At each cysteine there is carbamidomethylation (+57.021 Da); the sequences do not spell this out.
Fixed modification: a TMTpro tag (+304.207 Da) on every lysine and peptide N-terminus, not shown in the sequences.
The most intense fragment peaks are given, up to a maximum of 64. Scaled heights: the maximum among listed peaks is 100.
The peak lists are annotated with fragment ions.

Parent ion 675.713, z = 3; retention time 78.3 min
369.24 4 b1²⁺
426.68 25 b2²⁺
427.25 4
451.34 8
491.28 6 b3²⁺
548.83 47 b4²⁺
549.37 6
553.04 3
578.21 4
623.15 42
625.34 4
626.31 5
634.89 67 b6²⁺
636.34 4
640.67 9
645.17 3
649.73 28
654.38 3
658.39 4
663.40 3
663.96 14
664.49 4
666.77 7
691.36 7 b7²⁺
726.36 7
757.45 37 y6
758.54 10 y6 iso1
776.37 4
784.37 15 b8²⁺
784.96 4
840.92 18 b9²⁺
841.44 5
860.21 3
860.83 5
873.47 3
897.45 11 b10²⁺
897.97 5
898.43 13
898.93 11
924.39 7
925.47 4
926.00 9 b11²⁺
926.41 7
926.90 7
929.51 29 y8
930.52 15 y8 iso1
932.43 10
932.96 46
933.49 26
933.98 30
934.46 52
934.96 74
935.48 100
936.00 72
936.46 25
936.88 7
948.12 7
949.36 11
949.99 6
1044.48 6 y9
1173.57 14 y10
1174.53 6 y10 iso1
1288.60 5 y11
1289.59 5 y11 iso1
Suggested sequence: KDEDGDIWLLGR [99%]
Modifications: only the fixed ones; Elemental formula: C78[13C]14H147N19[15N]4O27; Calculated mass: 2024.1188 Da; Cleavages seen: 10 of 11; Source protein: Acetyl-coenzyme A synthetase (acsA, A0A291QD06); Location: 505-516; Order not fixed by the main ion series: G5-D6

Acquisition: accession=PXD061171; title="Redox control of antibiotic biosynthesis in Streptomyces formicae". Source species: Streptomyces formicae. Recorded for this sample: material: whole-cell biomass; medium: SFM agar; time: 5 days growth. Digested with trypsin. Instrument: Orbitrap Eclipse, CID. The fragment scans are low resolution (about ±0.5 m/z).